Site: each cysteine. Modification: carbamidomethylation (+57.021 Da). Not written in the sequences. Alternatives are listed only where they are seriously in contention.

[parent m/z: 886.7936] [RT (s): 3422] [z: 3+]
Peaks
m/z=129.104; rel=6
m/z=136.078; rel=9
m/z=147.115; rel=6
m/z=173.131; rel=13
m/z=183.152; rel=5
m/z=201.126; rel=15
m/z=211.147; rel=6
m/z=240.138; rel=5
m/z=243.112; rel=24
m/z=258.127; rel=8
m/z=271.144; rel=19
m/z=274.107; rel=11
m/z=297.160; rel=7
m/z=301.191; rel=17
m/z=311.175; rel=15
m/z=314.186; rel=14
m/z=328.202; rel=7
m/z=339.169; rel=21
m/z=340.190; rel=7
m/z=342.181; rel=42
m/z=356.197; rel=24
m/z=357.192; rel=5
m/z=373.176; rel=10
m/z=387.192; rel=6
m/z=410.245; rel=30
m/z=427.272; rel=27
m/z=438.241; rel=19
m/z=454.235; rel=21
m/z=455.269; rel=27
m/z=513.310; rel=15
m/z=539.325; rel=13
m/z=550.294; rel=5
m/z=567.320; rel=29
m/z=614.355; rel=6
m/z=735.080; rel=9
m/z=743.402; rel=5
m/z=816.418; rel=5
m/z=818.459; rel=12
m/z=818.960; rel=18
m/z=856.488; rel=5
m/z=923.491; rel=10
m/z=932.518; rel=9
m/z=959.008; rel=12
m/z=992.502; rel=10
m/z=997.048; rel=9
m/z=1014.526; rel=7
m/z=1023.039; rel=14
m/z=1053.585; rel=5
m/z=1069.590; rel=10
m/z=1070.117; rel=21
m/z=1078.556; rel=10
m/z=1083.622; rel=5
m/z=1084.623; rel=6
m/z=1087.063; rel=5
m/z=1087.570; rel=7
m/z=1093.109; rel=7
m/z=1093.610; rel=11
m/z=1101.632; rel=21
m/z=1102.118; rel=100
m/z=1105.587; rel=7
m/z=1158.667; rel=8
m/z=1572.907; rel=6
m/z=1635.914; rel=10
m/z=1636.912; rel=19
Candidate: VTGDLQQATIYYSILSDKASDLEK
Confidence in the match: 45%
Could also be: VTGDLQQATIYYSILSDKASDIEK 45%
I/L variants: identical fragment masses.
Assignments, assuming the first:
b2+ 201.126
y18++ 1023.039
a2+ 173.131
y17++ 959.008
y16++ 923.491
y9+ 992.502
b4+ 373.176
y19-NH3++ 1078.556
Imm-Y 136.078
y10-H2O+ 1087.570
y10+ 1105.587
y18-NH3++ 1014.526
y1+ 147.115
y1-H2O+ 129.104
b3-H2O+ 240.138
y19++ 1087.063
y14++ 816.418
Likely interfering peptide: VGNALPLENIPVGTVIHNIEM[+15.9949]KPGK, charge 3, m/z 886.17; its peaks: b3+ 271.144, y3+ 301.191, b4+ 342.181, b5+ 455.269, y7+ 818.459, y15+ 1635.914

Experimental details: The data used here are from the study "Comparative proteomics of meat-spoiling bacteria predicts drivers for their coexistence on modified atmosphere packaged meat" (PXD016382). Recorded for this sample: material: bacterial cells; medium: meat simulation medium; time: exponential growth phase. The protease here was trypsin. MS instrument: Q Exactive HF-X | fragmentation: HCD.